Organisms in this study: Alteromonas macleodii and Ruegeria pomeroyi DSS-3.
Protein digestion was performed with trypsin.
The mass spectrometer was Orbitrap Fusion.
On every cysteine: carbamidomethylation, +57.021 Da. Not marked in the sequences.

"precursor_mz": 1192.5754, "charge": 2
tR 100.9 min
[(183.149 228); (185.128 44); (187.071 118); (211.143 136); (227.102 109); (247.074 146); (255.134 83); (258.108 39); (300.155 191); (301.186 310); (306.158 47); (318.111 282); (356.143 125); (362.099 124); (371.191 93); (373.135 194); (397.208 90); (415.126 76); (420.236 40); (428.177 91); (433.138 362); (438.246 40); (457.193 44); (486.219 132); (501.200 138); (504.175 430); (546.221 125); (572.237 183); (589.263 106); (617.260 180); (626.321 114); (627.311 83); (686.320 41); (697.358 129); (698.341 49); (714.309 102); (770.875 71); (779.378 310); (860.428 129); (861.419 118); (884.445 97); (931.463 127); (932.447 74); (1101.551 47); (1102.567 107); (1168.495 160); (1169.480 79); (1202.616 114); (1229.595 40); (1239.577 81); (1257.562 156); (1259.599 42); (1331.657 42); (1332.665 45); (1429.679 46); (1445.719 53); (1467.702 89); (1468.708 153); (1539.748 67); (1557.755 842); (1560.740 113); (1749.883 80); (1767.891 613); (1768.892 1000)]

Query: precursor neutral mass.
2383.136 Da = 2 × (m/z − 1.00728).

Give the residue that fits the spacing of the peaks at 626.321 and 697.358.
The match is alanine (A): gap 71.037, residue mass 71.037.

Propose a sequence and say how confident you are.
ADMDALPIPEETGLAYASTHPGK
Estimated probability: 99%
Alternative assignments: none close

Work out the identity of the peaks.
  183.149 int. LP-CO
  185.128 int. AL
  187.071 b2
  211.143 int. LP
  227.102 int. PE
  247.074 int. DM
  300.155 int. DAL
  301.186 y3
  318.111 b3
  356.143 int. PEE
  362.099 int. DMD
  397.208 int. DALP
  415.126 b4-H2O
  420.236 y4-H2O
  433.138 b4
  438.246 y4
  457.193 int. PEET
  504.175 b5
  589.263 a6
  617.260 b6
  626.321 y6
  686.320 a7
  697.358 y7
  714.309 b7
  779.378 y15²⁺
  860.428 y8
  884.445 y17²⁺
  931.463 y9
  1202.616 y12
  1331.657 y13
  1332.665 y13 iso1
  1539.748 y15-H2O
  1557.755 y15
  1749.883 y17-H2O
  1767.891 y17
  1768.892 y17 iso1

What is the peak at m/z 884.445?
m/z 884.445 corresponds to y17²⁺, i.e. the last 17 residues (PIPEETGLAYASTHPGK), charge 2+.